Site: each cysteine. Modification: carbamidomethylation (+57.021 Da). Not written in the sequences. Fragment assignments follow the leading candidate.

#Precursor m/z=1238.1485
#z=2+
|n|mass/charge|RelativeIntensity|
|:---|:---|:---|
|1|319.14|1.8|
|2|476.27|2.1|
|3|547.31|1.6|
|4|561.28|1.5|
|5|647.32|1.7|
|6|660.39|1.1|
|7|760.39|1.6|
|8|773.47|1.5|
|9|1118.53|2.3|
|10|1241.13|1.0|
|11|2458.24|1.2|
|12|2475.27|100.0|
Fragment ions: nothing assigned
Best hit: unknown

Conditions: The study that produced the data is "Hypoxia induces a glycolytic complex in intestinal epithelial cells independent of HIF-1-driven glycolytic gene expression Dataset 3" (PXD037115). The analysed material came from Homo sapiens. Recorded for this sample: strain: Caco-2; material: cells. Proteolytic enzyme: trypsin. These spectra were measured on Q Exactive. The software merged each recognised isotope cluster into one peak at charge 1.